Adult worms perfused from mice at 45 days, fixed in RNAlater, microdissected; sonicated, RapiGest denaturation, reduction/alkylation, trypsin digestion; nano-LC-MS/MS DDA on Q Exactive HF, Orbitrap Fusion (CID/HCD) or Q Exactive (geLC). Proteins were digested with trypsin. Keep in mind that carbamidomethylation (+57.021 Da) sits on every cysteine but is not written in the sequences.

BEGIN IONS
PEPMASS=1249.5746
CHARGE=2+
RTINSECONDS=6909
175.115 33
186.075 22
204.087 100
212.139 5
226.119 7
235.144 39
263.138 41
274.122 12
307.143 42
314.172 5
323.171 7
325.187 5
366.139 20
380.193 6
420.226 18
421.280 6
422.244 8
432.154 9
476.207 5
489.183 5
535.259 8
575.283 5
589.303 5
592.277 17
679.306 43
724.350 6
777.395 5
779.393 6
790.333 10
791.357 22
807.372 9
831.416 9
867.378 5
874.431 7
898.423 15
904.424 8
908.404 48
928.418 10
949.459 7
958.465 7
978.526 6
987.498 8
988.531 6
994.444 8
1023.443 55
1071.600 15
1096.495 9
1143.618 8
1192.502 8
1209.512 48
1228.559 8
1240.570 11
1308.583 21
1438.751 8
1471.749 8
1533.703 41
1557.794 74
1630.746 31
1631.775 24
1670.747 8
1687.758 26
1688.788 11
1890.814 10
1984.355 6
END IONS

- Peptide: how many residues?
  The peptide has 23 residues.

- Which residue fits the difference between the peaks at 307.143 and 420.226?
  The two peaks differ by 113.083; this matches leucine or isoleucine (L/I), residue mass 113.084.

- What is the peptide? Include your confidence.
  YVVTGSGM[+15.9949]GPPQVWDTQSGDLCK [secure]

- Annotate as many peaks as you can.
  y2 = 307.14 | y3 = 420.23 | y4 = 535.26 | y5 = 592.28 | y6 = 679.31 | y7 = 807.37 | y8 = 908.40 | y9 = 1023.44 | y10 = 1209.51 | y11 = 1308.58 | y13 = 1533.70 | y14 = 1630.75 | y15 = 1687.76 | b2 = 263.14 | y7-NH3 = 790.33 | y10-NH3 = 1192.50 | y15-NH3 = 1670.75 | b6-H2O = 589.30 | a2 = 235.14 | precursor-H2O(2+) = 1240.57 | int(PQ) = 226.12 | int(LC) = 274.12 | int(PPQ) = 323.17 | int(PQV) = 325.19 | int(GPPQ) = 380.19